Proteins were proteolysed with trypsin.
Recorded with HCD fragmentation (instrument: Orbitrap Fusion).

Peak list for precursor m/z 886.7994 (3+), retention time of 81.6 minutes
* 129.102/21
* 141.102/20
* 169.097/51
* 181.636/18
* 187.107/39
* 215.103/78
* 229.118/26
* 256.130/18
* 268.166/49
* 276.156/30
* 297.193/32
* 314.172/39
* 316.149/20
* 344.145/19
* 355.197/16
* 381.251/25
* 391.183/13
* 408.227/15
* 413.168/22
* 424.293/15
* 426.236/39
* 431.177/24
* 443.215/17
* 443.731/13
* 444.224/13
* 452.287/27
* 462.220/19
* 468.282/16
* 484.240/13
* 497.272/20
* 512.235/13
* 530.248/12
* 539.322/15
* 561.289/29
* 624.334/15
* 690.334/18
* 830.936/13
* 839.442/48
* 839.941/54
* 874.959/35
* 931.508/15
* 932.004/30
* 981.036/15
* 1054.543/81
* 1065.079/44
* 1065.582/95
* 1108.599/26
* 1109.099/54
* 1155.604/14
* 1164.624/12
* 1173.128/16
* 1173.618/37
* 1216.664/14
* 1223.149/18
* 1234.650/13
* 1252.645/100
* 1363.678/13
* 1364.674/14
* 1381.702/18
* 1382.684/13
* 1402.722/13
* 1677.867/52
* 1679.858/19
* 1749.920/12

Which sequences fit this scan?
#1 VDVESPAVLAPAKEPTPAPVEVADEK, 99%

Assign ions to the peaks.
y12 at 1252.645 | y21++ isotope at 1065.582 | y10 at 1054.543 | b2 at 215.103 | y16++ isotope at 839.941 | y22++ isotope at 1109.099 | y16 at 1677.867 | int PA at 169.097 | int PAV at 268.166 | y16++ at 839.442 | y21++ at 1065.079 | b3 at 314.172 | int PAKE at 426.236 | a2 at 187.107 | y17++ at 874.959 | int PAK at 297.193 | y2 at 276.156 | y18++ isotope at 932.004 | y5 at 561.289 | int PAVLA at 452.287 | y22++ at 1108.599 | int VE at 229.118 | int PAVL at 381.251 | int DVES at 431.177 | y1-H2O at 129.102 | int VES at 316.149 | int PA-CO at 141.102 | int DVE at 344.145 | y4 at 462.220 | int SPA at 256.130 | y6 at 690.334 | y13 at 1381.702 | b4 at 443.215 | int KEP at 355.197 | y23++ at 1173.128 | y18++ at 931.508 | y19++ at 981.036 | int PAKEPT at 624.334 | y11 at 1155.604 | y13-NH3 at 1364.674 | b5-H2O at 512.235 | y3 at 391.183 | y13-H2O at 1363.678 | y16-NH3++ at 830.936 | y8++ at 443.731 | b5 at 530.248

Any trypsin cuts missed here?
1 left uncut: after K13.

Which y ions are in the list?
y2, y3, y4, y5, y6, y8, y10, y11, y12, y13, y16, y17, y18, y19, y21, y22 and y23.

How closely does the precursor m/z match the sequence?
theoretical_mz=886.8006; error=-1.4 ppm.